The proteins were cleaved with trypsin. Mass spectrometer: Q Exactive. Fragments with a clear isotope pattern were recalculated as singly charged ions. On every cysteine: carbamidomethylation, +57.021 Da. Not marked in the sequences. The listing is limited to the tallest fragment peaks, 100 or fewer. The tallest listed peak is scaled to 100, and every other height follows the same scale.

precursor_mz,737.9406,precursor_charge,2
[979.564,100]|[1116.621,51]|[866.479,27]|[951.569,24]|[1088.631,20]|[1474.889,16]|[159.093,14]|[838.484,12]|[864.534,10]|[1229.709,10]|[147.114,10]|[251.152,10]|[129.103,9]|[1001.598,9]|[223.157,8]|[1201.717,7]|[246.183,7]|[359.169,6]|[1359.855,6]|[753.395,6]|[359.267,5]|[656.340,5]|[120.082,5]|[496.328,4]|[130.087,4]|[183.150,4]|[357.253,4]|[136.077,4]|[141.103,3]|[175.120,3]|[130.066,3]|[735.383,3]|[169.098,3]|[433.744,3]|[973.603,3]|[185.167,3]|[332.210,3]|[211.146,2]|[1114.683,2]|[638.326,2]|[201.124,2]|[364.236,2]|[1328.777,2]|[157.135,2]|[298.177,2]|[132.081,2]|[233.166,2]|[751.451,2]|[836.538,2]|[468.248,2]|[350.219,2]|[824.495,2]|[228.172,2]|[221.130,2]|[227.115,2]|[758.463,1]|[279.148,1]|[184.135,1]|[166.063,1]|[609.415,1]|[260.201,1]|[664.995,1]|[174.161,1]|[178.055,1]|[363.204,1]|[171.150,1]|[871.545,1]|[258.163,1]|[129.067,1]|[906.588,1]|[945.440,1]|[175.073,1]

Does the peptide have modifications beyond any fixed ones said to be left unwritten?
No.

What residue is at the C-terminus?
K, lysine.

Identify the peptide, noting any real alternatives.
#1 DSRPLSPILHIVK, probability 0.99

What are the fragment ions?
979.564 (b9); 1116.621 (b10); 866.479 (b8); 951.569 (a9); 1088.631 (a10); 1474.889 (parent); 838.484 (a8); 1229.709 (b11); 147.114 (y1); 251.152 (int LH); 129.103 (y1-H2O); 223.157 (int LH-CO); 1201.717 (a11); 246.183 (y2); 359.169 (b3); 1359.855 (y12); 753.395 (b7); 359.267 (y3); 656.340 (b6); 496.328 (y4); 130.087 (y1-NH3); 183.150 (int PL-CO); 735.383 (b7-H2O); 433.744 (b8++); 211.146 (int PL); 638.326 (b6-H2O); 201.124 (int LS); 364.236 (int ILH); 1328.777 (b12); 298.177 (int PLS); 350.219 (int HIV); 228.172 (y2-H2O); 609.415 (y5); 906.588 (y8); 175.073 (a2)

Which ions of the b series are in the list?
b3, b6, b7, b8, b9, b10, b11 and b12.

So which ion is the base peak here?
The ion b9 gives the peak at m/z 979.564; it corresponds to the first 9 residues (DSRPLSPIL), charge 1+.